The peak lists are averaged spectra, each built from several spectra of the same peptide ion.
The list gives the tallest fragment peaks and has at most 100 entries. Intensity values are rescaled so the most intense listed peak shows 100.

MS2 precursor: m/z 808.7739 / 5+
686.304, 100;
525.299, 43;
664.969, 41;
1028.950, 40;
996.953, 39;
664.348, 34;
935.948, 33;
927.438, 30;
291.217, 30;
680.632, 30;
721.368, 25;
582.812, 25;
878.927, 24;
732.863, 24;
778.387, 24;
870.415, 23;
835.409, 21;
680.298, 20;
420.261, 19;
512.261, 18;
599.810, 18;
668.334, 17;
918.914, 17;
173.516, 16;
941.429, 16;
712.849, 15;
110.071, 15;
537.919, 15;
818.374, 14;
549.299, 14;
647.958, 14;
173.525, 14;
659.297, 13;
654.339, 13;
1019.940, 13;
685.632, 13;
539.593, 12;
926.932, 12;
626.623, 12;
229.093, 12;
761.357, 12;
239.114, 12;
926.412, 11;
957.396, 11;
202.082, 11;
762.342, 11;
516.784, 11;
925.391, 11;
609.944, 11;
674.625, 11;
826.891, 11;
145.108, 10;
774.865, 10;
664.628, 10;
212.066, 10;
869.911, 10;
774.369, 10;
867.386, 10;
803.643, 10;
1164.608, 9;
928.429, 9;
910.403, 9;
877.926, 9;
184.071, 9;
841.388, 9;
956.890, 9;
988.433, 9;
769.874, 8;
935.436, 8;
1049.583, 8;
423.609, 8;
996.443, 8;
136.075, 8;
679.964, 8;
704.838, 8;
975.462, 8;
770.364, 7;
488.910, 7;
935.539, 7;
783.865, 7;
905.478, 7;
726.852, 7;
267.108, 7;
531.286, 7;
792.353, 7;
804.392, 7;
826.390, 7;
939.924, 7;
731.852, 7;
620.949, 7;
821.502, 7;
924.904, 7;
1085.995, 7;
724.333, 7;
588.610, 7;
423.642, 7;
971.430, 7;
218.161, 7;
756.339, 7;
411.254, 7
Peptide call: [iTRAQ4plex]-THEGNNEK[iTRAQ4plex]HEM[Oxidation]SENDINSNNNYDNNK[iTRAQ4plex]EEK[iTRAQ4plex], probability 99%
Modified residues: an iTRAQ 4-plex tag on the N-terminus, an iTRAQ 4-plex tag on K8, oxidation on M11, an iTRAQ 4-plex tag on K26 and an iTRAQ 4-plex tag on K29
Molecular formula: C152[13C]12H255N49[15N]4O64S
Intensity explained: 60%
Bonds covered: 22 of 28
Order taken from the database: T1-E3, G4-E7, S12-E13
Labelled peaks: {"110.071": "Imm-H", "136.075": "Imm-Y", "145.108": "whole tag", "184.071": "NS-H2O internal", "202.082": "NS internal", "218.161": "a1", "229.093": "NN internal", "239.114": "HE-CO internal", "267.108": "HE internal", "291.217": "y1", "411.254": "y4++", "420.261": "y2", "488.910": "b10+++", "512.261": "b3", "516.784": "y6-NH3++", "525.299": "y6++", "531.286": "y3-H2O", "537.919": "b11+++", "549.299": "y3", "582.812": "y7++", "599.810": "b8++", "609.944": "b13+++", "647.958": "b14+++", "664.348": "y8++", "668.334": "b9++", "686.304": "b15+++", "712.849": "y9-NH3++", "721.368": "y9++", "732.863": "b10++", "769.874": "y10-NH3++", "770.364": "y10-NH3++ M+1", "778.387": "y10++", "821.502": "y4", "826.891": "y11-NH3++", "835.409": "y11++", "841.388": "b12-NH3++", "869.911": "y12-H2O++", "870.415": "y12-NH3++", "878.927": "y12++", "926.412": "b7", "926.932": "y13-H2O++", "927.438": "y13-NH3++", "935.539": "y5", "935.948": "y13++", "971.430": "b14++", "1019.940": "b15-H2O++", "1028.950": "b15++", "1049.583": "y6", "1164.608": "y7"}

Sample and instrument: The sample analysed here came from Plasmodium falciparum. The fragments were produced by HCD.